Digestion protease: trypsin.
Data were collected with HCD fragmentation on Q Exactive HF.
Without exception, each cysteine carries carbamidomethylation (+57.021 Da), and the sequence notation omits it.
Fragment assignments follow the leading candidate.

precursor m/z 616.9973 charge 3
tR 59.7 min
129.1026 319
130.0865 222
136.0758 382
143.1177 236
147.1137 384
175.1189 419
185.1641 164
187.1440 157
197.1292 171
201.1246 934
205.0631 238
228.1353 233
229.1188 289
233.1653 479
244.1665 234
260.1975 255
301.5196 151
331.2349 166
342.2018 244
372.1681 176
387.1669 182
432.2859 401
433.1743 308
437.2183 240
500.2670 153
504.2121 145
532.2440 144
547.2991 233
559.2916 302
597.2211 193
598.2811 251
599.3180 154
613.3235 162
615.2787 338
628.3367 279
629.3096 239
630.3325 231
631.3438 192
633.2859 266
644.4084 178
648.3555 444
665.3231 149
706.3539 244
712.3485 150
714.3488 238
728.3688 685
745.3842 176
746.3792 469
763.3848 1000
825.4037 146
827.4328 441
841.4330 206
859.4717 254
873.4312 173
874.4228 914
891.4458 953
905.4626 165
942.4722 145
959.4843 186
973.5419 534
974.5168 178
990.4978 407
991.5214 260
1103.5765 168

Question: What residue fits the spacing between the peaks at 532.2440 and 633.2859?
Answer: Gap 101.0419: threonine (T), residue mass 101.0477.

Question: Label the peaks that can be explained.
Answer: y1-H2O at 129.1026; y1-NH3 at 130.0865; y1 at 147.1137; a2 at 201.1246; internal GM(ox) at 205.0631; internal VQ at 228.1353; b2 at 229.1188; y2 at 260.1975; y3 at 331.2349; y4 at 432.2859; b4 at 433.1743; y8-H2O²⁺ at 437.2183; b5 at 532.2440; y5 at 547.2991; b6-H2O at 615.2787; b6 at 633.2859; y6 at 648.3555; b7-H2O at 728.3688; y7-H2O at 745.3842; b7 at 746.3792; y7 at 763.3848; b8-H2O at 841.4330; b8 at 859.4717; y8-H2O at 873.4312; y8-NH3 at 874.4228; y8 at 891.4458; y9 at 990.4978; y10 at 1103.5765

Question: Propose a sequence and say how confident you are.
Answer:
  DLGM(ox)VTILVQDTDTALK, firm, 99%